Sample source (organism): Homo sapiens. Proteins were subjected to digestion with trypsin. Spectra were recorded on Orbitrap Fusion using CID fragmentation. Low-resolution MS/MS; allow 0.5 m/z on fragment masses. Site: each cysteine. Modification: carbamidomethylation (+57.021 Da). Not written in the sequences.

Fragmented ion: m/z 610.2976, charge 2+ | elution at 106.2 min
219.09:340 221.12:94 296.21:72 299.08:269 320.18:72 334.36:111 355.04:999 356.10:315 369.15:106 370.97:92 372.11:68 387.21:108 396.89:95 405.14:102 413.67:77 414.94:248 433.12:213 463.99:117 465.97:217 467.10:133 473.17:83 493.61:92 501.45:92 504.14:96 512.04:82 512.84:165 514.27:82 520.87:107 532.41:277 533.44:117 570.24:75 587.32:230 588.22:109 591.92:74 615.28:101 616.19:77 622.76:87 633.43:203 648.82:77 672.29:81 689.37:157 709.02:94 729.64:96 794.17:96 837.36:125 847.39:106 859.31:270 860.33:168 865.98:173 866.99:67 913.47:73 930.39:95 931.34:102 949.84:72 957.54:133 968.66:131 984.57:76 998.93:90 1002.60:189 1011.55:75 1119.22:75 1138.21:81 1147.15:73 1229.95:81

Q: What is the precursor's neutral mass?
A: It comes to 1218.581 Da, via (m/z − 1.00728) × 2.

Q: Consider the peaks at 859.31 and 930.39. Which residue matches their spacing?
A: The distance between the peaks is 71.08, which fits the residue mass of alanine (A), 71.04.

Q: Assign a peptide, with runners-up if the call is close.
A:
#1 DM(+15.99)GLVTPEAASL: 99%

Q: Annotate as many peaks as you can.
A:
| m/z | ion |
|---|---|
| 219.09 | y2 |
| 320.18 | b3 |
| 405.14 | a4 |
| 433.12 | b4 |
| 504.14 | a5 |
| 514.27 | b5-H2O |
| 532.41 | b5 |
| 533.44 | b5 iso1 |
| 587.32 | y6 |
| 588.22 | y6 iso1 |
| 615.28 | b6-H2O |
| 633.43 | b6 |
| 859.31 | b8 |
| 860.33 | b8 iso1 |
| 913.47 | b9-NH3 |
| 930.39 | b9 |
| 957.54 | y10 |